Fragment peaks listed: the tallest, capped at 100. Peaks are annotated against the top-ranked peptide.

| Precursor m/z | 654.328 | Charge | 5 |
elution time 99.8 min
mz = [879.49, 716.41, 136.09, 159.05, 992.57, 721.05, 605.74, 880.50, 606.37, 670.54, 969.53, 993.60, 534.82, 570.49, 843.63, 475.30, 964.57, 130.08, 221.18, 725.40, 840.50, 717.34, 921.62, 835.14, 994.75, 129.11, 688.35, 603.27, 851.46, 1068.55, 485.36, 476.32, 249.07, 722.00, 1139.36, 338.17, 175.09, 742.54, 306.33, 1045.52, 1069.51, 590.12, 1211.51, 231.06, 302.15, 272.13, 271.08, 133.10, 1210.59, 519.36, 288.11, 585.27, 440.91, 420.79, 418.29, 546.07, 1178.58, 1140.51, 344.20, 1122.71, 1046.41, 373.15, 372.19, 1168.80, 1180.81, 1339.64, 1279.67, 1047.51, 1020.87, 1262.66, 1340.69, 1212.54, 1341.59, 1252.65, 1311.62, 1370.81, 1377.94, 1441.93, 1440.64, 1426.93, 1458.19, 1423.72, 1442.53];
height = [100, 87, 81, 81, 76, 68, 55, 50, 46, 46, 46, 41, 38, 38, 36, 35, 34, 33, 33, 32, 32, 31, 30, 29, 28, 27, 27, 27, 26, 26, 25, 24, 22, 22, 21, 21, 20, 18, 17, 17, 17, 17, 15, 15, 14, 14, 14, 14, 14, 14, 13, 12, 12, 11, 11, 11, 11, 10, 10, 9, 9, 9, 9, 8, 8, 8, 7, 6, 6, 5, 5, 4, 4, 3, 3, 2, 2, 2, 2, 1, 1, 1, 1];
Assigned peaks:
a1: 129.11
imm(Y): 136.09
imm(W): 159.05
y1: 175.09
b5^2: 302.15
y2: 338.17
y6^2: 420.79
y3: 475.30
y7^2: 485.36
y8^2: 534.82
y9^2: 570.49
b5-H2O: 585.27
b5: 603.27
y10^2: 605.74
y11^2: 670.54
b6: 716.41
b6 isotope: 717.34
y12^2: 721.05
y5: 725.40
b12^2: 742.54
y6: 840.50
y14^2: 843.63
a7 or y21^3: 851.46
b7: 879.49
b7 isotope: 880.50
y16^2: 921.62
y7: 969.53
b8: 992.57
b8 isotope: 993.60
y18^2: 1045.52
y8: 1068.55
y8 isotope: 1069.51
b9: 1178.58
y10: 1210.59
b10-NH3: 1262.66
b10: 1279.67
y11: 1339.64
y11 isotope: 1340.69
y12: 1440.64
Suggested sequence: RPVYSLYIWTFGVNMTEAAVEDLHHYR
Estimated confidence: 99%
Elemental formula: C151H219N39O41S
Monoisotopic mass: 3266.5971 Da
Matched intensity: 69%
Bonds covered: 20 of 26
Protein: Phosphatidylserine decarboxylase proenzyme, mitochondrial (Pisd, Q8BSF4)
Position in protein: 134-160
Protein's organism: Mus musculus
Precursor neutral mass: 3266.604 Da

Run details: Sample species: Mus musculus. Sample conditions: strain: TX1072 female embryonic stem cell line or derived clone; material: embryonic stem cell nuclear extract; extract: anti-FLAG immunoprecipitation, on-bead digest. Digestion enzyme: trypsin. Fragmentation was carried out by HCD, with Orbitrap Fusion as the instrument. Fragment m/z values are accurate only to about 0.5.